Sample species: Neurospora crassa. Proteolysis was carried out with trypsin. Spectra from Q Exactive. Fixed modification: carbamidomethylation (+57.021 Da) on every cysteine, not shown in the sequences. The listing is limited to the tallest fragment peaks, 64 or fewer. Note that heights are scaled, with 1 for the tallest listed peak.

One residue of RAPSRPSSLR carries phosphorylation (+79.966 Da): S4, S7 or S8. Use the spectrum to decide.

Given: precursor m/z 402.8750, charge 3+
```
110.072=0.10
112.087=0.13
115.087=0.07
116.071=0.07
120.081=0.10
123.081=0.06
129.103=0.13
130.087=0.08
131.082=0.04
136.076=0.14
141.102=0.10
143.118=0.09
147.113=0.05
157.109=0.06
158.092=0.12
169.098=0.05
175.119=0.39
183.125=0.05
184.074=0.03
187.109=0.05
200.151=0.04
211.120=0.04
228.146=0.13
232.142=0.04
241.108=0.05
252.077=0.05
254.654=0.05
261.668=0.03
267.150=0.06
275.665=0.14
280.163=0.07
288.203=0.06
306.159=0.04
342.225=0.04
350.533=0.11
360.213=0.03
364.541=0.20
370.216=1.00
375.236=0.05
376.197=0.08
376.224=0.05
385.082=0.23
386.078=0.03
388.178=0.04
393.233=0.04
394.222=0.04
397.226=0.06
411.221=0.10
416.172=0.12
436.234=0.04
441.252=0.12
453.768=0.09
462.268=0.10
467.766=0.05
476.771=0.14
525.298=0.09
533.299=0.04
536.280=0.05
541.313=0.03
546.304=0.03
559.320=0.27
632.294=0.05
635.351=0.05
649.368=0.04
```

S4 is the site: RAPS[+79.9663]RPSSLR. Agreement with y5++ at 280.163, y4 at 462.268 and y5 at 559.320 is found for S4 but not for S7. Judged by y5++ at 280.163, y4 at 462.268 and y5 at 559.320, the fit is to S4 and not to S8.

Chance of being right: 0.99
Interpreted peaks: 112.087: imm. R-NH3 | 141.102: AP-CO internal | 157.109: y1-H2O | 158.092: y1-NH3 | 169.098: AP internal | 175.119: y1 | 200.151: a2 | 211.120: b2-NH3 | 228.146: b2 | 275.665: b5-H3PO4++ | 280.163: y5++ | 288.203: y2 | 370.216: p-H3PO4+++ | 375.236: y3 | 394.222: b4-H3PO4 | 411.221: b8-H3PO4++ | 441.252: y8-H3PO4++ | 462.268: y4 | 467.766: b9-H3PO4++ | 476.771: y9-H3PO4++ | 541.313: y5-H2O | 559.320: y5